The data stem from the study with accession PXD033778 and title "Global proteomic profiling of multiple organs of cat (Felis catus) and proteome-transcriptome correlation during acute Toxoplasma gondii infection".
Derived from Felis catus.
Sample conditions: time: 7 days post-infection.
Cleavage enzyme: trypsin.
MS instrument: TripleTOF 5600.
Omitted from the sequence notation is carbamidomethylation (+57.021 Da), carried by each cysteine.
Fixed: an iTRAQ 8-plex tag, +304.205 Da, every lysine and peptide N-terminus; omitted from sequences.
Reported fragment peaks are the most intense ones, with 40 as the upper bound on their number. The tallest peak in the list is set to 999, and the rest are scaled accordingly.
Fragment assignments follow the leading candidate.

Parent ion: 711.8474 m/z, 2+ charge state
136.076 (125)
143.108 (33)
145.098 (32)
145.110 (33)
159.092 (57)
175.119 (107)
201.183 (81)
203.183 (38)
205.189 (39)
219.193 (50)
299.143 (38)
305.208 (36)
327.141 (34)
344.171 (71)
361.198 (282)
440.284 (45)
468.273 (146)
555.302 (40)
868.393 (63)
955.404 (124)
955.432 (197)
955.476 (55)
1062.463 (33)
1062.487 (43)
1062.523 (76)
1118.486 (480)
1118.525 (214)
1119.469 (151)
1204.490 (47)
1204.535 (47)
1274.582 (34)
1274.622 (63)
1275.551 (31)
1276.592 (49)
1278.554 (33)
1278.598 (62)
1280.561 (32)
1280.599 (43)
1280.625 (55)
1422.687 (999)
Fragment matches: 175.119 is y1; 361.198 is y2; 868.393 is y6; 955.432 is y7; 468.273 is b1; 555.302 is b2; 1062.487 is b6; 344.171 is y2-NH3; 440.284 is a1; 1422.687 is p; 136.076 is imm(Y); 159.092 is imm(W)
Assignment: YSYNTEWR [98%]
Modifications: only the fixed ones
Monoisotopic mass: 1421.6882 Da
Matched intensity: 52%
Backbone bonds with an ion: 4 of 7
Precursor neutral mass: 1421.680 Da